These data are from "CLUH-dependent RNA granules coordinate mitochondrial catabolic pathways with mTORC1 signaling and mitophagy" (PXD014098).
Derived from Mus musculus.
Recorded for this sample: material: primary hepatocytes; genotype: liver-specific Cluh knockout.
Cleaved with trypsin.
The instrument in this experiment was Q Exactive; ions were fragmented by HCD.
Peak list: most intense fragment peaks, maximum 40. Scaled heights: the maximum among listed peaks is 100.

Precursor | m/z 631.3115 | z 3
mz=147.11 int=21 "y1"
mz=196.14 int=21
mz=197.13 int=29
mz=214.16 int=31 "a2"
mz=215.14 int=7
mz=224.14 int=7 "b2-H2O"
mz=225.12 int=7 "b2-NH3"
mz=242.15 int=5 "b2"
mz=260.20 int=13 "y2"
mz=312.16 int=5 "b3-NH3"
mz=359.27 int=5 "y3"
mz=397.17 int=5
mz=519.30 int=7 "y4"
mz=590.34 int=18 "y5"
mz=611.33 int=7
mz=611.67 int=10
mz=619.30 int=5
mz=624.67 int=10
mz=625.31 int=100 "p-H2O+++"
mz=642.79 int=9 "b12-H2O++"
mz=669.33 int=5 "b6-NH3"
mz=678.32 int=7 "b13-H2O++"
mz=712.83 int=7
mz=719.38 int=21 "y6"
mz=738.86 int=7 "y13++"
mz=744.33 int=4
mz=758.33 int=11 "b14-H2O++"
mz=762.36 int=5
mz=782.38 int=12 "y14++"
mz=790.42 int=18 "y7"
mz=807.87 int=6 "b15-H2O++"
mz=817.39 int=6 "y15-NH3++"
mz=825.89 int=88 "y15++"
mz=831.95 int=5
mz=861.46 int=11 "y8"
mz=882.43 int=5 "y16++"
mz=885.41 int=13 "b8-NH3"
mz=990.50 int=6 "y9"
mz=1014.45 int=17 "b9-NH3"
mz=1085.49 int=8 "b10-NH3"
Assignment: QISSNRSEEAAEAC(cam)VLK (very high, 99%)
Mods: carbamidomethylation on C14
Molecular formula: C76H130N24O30S
Mass error: +1.1 ppm
Intensity explained: 81%
Bond coverage: 13 of 16
Source protein: Peroxisomal ATPase PEX1 (Pex1, Q5BL07)
Location: 368-384
Protein's organism: Mus musculus
Order taken from the database: N5-E8